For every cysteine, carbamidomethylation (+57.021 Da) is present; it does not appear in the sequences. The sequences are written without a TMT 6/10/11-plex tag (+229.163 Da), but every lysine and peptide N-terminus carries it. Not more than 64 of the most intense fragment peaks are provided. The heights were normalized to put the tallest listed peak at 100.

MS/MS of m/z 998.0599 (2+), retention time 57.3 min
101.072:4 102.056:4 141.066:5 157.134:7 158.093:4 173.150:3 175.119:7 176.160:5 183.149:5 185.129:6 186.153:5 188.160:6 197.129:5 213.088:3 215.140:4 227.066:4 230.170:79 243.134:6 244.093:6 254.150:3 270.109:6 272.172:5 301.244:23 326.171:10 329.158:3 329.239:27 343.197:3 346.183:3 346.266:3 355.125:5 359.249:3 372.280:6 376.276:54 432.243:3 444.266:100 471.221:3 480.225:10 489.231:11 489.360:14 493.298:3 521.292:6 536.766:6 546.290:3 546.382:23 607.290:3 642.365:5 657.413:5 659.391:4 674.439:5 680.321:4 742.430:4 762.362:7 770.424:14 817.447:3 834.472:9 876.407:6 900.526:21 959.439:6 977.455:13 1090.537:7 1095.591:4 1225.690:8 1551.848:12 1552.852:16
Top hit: VDPTQPIDLTQLVNGR
Match confidence: 90%
Modifications: only the fixed ones | Chemical formula: C84[13C]4H148N23[15N]O28 | Intensity explained: 53% | Cleavages seen: 7 of 15 | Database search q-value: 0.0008 | Measured neutral mass: 1994.105 Da | Order not shown by the fragments: P3-T4, P6-D8, L9-V13, N14-G15
Ions assigned: Q immonium (101.072) | y1-NH3 (158.093) | y1 (175.119) | cleaved tag (230.170) | a1 (301.244) | int(PID) (326.171) | y3-NH3 (329.158) | b1 (329.239) | int(LTQ) (343.197) | y3 (346.183) | b2 (444.266) | b4 (642.365) | a5 (742.430) | b5 (770.424) | y8 (900.526) | b8 (1095.591) | y11 (1225.690) | y14 (1551.848) | y14 isotope (1552.852)

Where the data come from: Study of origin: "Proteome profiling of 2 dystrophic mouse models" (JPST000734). The biological source of the sample is Mus musculus. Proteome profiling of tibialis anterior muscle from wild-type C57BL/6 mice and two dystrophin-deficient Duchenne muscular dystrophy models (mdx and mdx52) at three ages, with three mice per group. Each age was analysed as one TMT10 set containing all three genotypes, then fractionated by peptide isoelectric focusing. Recorded for this sample: strain: C57BL/6 background; material: tibialis anterior muscle; health: mixed: healthy and Duchenne muscular dystrophy models; time: 80 weeks of age; multiplexed genotypes: wild type, mdx, mdx52 (3 mice each); fraction: IEF fraction 10. Protease for the digest: trypsin. Fragmentation: HCD; instrument: Q Exactive.